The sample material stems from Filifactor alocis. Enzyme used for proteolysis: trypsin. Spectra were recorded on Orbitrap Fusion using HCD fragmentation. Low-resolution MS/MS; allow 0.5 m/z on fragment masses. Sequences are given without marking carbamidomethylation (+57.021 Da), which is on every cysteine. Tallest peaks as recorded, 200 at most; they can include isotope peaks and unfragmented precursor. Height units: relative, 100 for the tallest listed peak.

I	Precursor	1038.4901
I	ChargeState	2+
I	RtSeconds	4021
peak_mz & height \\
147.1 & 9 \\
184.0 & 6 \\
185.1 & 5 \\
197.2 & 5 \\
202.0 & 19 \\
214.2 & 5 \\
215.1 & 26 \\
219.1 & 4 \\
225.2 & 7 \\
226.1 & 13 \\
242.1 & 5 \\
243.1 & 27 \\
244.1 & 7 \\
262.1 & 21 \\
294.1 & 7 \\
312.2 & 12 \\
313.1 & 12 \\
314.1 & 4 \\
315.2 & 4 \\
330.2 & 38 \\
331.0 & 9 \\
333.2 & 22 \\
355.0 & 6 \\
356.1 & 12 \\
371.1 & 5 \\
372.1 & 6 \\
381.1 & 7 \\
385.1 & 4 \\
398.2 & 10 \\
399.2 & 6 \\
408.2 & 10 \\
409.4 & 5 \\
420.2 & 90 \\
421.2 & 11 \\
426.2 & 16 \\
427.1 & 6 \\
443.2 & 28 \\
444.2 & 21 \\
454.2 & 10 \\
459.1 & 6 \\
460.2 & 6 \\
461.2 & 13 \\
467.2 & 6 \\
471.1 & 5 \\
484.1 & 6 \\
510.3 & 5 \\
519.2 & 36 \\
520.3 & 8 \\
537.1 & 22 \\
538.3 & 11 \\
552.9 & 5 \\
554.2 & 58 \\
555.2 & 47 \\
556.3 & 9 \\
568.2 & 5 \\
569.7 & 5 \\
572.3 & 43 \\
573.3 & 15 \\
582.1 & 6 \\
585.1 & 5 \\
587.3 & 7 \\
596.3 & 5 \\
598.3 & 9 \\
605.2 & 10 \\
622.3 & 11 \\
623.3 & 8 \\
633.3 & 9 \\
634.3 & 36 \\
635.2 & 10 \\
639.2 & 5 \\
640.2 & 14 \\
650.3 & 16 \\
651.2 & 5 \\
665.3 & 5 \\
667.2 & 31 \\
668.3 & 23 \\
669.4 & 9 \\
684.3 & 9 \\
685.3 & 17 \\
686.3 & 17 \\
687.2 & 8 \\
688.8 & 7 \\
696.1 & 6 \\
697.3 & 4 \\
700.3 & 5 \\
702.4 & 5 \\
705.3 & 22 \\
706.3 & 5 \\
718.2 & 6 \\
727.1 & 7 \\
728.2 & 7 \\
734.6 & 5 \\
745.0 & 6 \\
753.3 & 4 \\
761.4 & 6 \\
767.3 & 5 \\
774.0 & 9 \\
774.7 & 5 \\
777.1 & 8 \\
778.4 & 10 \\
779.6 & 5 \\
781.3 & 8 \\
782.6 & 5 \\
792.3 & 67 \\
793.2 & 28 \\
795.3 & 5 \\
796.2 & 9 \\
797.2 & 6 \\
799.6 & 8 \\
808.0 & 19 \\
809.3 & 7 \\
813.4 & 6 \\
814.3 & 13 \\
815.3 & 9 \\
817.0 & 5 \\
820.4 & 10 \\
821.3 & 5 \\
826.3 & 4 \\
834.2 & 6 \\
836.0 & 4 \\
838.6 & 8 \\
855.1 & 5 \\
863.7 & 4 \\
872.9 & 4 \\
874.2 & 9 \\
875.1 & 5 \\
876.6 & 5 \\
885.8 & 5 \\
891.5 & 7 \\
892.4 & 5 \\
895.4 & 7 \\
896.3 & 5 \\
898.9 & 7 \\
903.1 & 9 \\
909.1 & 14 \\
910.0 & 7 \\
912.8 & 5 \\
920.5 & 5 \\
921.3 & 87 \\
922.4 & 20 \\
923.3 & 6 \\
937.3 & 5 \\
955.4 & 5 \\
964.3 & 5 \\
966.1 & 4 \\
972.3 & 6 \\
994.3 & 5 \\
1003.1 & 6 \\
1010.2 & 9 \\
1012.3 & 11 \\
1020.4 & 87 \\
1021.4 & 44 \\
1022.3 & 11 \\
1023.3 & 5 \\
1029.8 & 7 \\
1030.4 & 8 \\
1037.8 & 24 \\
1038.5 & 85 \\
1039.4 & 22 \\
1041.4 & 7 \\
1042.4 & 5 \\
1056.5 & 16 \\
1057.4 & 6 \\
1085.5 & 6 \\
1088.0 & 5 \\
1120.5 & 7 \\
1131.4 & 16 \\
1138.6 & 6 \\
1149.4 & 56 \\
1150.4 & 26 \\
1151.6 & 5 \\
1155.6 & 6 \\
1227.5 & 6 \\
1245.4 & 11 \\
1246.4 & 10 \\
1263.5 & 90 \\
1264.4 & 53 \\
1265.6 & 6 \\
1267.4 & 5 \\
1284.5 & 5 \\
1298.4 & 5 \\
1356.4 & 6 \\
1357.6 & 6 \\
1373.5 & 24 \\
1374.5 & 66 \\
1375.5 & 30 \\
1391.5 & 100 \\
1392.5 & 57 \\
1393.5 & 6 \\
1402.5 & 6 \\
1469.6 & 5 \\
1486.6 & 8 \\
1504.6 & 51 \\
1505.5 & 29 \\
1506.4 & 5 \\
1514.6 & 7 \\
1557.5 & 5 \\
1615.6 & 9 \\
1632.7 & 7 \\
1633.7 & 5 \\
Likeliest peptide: ELSNQIQNEVESADVSADK
How sure: 99%
Elemental formula: C84H138N24O37 | Monoisotopic mass: 2074.9655 Da | Precursor mass error: +0.1 ppm | Share of listed intensity explained: 51% | Cleavages seen: 17 of 18 | Protein: Trypsin (HMPREF0389_01460, D6GTM2) | Order not shown by the fragments: E1-L2
What each peak is: y(13) (1391.5), y(12) (1263.5), y(4) (420.2), y(10) (1020.4), y(9) (921.3), y(8) (792.3), b(5)-H2O (554.2), y(13) isotope (1392.5), y(11) (1149.4), y(12) isotope (1264.4), y(14) (1504.6), y(10) isotope (1021.4), b(5) (572.3), b(3) (330.2), y(6) (634.3), y(5) (519.2), b(6)-H2O (667.2), y(14) isotope (1505.5), y(8) isotope (793.2), b(2) (243.1), y(11) isotope (1150.4), a(2) (215.1), y(13)-H2O (1373.5), y(7) (705.3), y(3) (333.2), y(2) (262.1), y(9) isotope (922.4), b(6) (685.3), b(4)-H2O (426.2), b(9) (1056.5), b(5) isotope (573.3), y(9)++ (461.2), y(4) isotope (421.2), y(6) isotope (635.2), b(7)-NH3 (796.2), y(1) (147.1), y(5) isotope (520.3), y(15) (1632.7), b(7)-NH3 isotope (797.2), b(10) (1155.6), b(9) isotope (1057.4), b(7) (813.4), y(7) isotope (706.3), b(7)-H2O (795.3), b(14) (1557.5), y(15) isotope (1633.7), b(11) (1284.5)